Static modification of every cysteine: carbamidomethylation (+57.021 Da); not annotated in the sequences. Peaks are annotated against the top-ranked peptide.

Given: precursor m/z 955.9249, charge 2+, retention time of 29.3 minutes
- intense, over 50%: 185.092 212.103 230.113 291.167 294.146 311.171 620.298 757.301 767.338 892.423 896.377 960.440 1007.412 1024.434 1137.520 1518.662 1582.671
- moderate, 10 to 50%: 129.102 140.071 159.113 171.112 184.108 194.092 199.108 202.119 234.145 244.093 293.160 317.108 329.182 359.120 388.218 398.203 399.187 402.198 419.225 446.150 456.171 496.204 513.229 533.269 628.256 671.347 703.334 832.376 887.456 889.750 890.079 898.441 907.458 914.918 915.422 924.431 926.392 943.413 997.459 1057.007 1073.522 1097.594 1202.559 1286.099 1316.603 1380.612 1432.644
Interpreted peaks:
129.102	y1-H2O
202.119	a2
212.103	b2-H2O
230.113	b2
234.145	y2
244.093	int(NE)
291.167	y3
311.171	b3-H2O
317.108	int(SDN)
329.182	b3
359.120	int(DNE)
398.203	b4-H2O
399.187	b4-NH3
402.198	y4-NH3
419.225	y4
446.150	int(SDNE)
513.229	b5-H2O
533.269	y5
620.298	y6
628.256	b6-NH3
703.334	y7-CH4SO
757.301	b7-NH3
767.338	y7
832.376	y8-CH4SO
896.377	y8
960.440	y9-CH4SO
997.459	b9-H2O
1007.412	y9-NH3
1024.434	y9
1073.522	y10-CH4SO
1137.520	y10
1202.559	y11-CH4SO
1316.603	y12-CH4SO
1380.612	y12
1518.662	y14-CH4SO
1582.671	y14
Candidate: QTVSDNELQEM[Oxidation]SNQGSK, probability 0.99
PTMs: oxidation on M11; Formula: C74H123N23O34S; Precursor mass error: +1.5 ppm; Matched intensity: 66%; Taxon: Homo sapiens; Neutral mass: 1909.835 Da; Residues whose order the peaks leave open: Q1-T2, S4-D5, N6-E7, S16-K17

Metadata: Organism of origin: Homo sapiens. Sample conditions: clinical group: histologically normal; time: adult; material: frontal cortex; extract: basic reversed-phase peptide fractionation; method: basic reversed-phase fractionation, LTQ Orbitrap Elite; fraction: 04. Fragmentation | HCD.